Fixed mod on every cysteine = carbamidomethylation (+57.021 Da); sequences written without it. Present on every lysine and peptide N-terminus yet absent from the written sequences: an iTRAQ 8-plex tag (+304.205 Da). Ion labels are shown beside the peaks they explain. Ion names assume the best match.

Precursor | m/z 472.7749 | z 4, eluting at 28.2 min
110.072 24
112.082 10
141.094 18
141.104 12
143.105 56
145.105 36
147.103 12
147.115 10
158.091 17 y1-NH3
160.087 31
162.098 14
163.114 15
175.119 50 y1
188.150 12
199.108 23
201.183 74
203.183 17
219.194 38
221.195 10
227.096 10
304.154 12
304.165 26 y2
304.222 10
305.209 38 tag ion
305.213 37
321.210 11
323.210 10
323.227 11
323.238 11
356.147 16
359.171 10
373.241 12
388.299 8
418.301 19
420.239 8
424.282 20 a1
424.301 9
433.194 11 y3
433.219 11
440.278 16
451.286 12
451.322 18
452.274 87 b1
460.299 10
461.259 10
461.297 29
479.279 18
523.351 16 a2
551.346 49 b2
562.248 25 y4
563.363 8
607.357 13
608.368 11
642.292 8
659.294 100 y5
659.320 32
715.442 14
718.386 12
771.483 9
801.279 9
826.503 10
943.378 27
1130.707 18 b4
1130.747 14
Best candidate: FVFKVPEEER
Match confidence: very high
Chemical formula: C74[13C]14H138N20[15N]2O23
Monoisotopic mass: 1887.0716 Da
Share of listed intensity explained: 34%
Taxon: Mus musculus
Neutral mass: 1887.070 Da

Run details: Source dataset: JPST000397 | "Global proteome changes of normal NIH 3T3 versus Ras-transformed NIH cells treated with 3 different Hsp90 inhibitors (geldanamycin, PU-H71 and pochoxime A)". The specimen is from Mus musculus. Recorded for this sample: material: cultured fibroblast cells; time: 24 h treatment; medium: DMEM with 10% fetal bovine serum; mixed in run: normal NIH-3T3 and Ras-transformed NIH-3T3 cells treated with vehicle (DMSO), geldanamycin, PU-H71 or pochoxime A. Proteins were digested with trypsin. Instrument of acquisition: TripleTOF 5600.